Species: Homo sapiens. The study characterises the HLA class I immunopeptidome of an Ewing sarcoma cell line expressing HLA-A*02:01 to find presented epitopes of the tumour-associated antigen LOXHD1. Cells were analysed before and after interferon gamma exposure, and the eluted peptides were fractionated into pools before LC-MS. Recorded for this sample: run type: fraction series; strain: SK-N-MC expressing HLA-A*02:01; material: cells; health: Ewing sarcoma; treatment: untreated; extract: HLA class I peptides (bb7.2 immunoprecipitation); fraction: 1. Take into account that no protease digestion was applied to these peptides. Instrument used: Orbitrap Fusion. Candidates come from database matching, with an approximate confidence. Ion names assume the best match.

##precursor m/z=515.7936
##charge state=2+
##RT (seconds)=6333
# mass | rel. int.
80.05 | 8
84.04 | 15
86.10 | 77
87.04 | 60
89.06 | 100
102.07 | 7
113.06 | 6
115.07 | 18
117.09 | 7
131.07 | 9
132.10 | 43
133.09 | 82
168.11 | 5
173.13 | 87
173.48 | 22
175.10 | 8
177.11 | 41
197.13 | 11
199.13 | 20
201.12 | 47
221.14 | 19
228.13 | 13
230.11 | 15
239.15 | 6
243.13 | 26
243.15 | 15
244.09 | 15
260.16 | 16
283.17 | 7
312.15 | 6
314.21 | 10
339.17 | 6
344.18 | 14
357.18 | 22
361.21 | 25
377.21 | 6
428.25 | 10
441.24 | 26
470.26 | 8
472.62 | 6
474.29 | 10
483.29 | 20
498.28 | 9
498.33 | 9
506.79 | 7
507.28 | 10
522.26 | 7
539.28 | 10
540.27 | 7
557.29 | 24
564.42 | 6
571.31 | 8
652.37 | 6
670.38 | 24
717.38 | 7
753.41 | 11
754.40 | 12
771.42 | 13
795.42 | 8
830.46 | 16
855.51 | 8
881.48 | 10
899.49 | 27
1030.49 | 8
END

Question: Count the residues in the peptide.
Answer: Residue count: 9.

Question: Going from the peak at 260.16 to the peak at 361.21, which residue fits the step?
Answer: The two peaks differ by 101.05; this matches threonine (T), residue mass 101.05.

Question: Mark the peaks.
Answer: imm E-H2O at 84.04, imm L/I at 86.10, y1 at 132.10, a2 at 173.13, b2 at 201.12, internal LN at 228.13, internal TQ at 230.11, y2-NH3 at 243.13, internal NE at 244.09, y2 at 260.16, b3 at 314.21, internal LNE-H2O at 339.17, y3-NH3 at 344.18, internal LNE at 357.18, y3 at 361.21, b4 at 428.25, internal ILNE at 470.26, y4 at 474.29, precursor-H2O++ at 506.79, precursor-NH3++ at 507.28, b5-H2O at 539.28, b5-NH3 at 540.27, b5 at 557.29, b6-H2O at 652.37, b6 at 670.38, y6 at 717.38, b7-H2O at 753.41, b7-NH3 at 754.40, b7 at 771.42, y7 at 830.46, b8-H2O at 881.48, b8 at 899.49

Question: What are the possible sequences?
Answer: {"SILNELTQL": "99%"}